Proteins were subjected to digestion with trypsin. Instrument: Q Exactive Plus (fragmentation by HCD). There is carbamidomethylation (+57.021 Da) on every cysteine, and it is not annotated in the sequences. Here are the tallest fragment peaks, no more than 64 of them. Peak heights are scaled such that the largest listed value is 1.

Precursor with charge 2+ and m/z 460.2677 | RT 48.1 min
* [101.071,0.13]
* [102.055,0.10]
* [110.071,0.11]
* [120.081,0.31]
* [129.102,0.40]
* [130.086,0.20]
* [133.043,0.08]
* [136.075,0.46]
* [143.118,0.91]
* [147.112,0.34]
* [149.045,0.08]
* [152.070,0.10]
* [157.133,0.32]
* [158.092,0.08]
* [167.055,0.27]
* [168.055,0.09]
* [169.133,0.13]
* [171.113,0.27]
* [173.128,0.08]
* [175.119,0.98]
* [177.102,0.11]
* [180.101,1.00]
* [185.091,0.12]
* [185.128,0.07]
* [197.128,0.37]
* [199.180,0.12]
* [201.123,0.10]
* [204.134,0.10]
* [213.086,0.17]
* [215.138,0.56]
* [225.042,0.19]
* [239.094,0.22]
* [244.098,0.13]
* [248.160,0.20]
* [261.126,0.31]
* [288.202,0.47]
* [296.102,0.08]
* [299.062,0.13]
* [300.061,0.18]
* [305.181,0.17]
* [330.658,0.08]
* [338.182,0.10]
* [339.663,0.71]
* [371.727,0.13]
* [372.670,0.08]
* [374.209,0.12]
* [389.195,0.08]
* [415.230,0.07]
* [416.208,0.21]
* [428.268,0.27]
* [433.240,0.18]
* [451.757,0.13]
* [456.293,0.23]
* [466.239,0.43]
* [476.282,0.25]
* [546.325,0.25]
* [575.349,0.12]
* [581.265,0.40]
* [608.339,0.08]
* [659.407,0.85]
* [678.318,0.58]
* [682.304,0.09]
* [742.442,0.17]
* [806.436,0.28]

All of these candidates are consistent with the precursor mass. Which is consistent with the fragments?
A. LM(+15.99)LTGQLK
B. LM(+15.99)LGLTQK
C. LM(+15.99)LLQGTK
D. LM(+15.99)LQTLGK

Candidate C. b and y ions matched to peaks: 6 for A, 6 for B, 9 for C and 7 for D.

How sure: 99%
What each peak is: y6 at 659.407; y1-H2O at 129.102; b2-CH4SO at 197.128; y1 at 147.112; b2 at 261.126; y7 at 806.436; precursor-CH4SO 2+ at 428.268; y5 at 546.325; y4-NH3 at 416.208; y2 at 248.160; y1-NH3 at 130.086; y4 at 433.240; y3 at 305.181; y7-CH4SO at 742.442; Imm-Q at 101.071; precursor-NH3 2+ at 451.757; b3 at 374.209; y4-H2O at 415.230